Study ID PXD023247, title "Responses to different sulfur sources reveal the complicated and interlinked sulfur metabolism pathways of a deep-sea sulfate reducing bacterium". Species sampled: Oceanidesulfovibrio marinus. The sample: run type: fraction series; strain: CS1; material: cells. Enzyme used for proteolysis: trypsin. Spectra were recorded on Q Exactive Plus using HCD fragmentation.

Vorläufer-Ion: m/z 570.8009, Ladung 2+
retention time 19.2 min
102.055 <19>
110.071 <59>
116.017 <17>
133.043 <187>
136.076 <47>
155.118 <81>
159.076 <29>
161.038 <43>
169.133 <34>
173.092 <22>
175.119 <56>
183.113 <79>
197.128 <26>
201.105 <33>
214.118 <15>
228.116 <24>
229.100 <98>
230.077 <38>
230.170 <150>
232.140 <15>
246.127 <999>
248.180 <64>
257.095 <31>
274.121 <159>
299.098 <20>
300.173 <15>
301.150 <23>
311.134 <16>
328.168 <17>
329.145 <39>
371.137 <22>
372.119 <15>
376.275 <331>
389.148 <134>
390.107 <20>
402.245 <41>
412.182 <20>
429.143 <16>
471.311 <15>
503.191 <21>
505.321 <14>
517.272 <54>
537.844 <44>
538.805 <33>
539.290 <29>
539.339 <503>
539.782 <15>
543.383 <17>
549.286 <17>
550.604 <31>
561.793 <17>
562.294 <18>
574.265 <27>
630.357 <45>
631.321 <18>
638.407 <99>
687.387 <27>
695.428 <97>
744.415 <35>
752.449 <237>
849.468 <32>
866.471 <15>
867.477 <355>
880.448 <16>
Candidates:
1. C(cam)LDGGVYK(tmt): 0.99
Modifications: carbamidomethylation on C1 and a TMT 6/10/11-plex tag on K8 | Chemical formula: C47[13C]4H82N11[15N]O15S | Calculated monoisotopic mass: 1139.5848 Da | Precursor mass error: +2.2 ppm | Cleavages seen: 6 of 7 | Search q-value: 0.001 | Protein match: WD40 repeat domain-containing protein (DQK91_09075, A0A6P1ZGB4) | Species: Oceanidesulfovibrio marinus | Neutral mass: 1139.587 Da | Residues the ladder does not order: C1-L2
Peaks accounted for:
a1	133.043
immonium Y	136.076
int(GGV)	214.118
int(DGG)	230.077
whole tag	230.170
a2	246.127
b2	274.121
int(DGGV)	329.145
b3-H2O	371.137
y1	376.275
b3	389.148
b5	503.191
y2	539.339
p-H2O++	561.793
p-H2O++ 13C	562.294
y3	638.407
y4	695.428
y5	752.449
y6-H2O	849.468
y6	867.477